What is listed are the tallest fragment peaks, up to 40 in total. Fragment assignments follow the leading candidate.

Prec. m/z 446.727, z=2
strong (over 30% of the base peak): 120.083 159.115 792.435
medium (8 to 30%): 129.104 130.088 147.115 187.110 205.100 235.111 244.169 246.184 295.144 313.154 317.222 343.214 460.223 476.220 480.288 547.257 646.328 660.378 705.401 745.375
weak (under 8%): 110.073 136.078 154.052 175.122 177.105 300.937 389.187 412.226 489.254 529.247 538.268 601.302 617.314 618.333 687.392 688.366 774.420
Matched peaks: y1 147.115, y2 244.169, y5 489.254, y6 617.314, y8 745.375, b2 205.100, y1-H2O 129.104, y1-NH3 130.088, a2 177.105, imm. F 120.083
ID: FGAQGGMPK
Conf.: high
Molecular formula: C39H61N11O11S; Matched intensity: 25%; Bonds covered: 6 of 8; Source protein: Ribokinase (rbsK, A0AAW9K6Q3); Location: 276-284; Protein's organism: Carnobacterium maltaromaticum; Order not shown by the fragments: G5-M7

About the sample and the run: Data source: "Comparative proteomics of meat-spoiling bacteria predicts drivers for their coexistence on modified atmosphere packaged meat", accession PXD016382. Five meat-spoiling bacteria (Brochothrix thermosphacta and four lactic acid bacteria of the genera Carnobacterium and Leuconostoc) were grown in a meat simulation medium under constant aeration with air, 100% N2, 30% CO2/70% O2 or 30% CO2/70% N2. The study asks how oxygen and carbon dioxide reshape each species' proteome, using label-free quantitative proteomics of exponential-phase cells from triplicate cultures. Recorded for this sample: material: bacterial cells; medium: meat simulation medium; time: exponential growth phase. The protein sample was treated with trypsin for digestion. The instrument in this experiment was Q Exactive HF-X; ions were fragmented by HCD.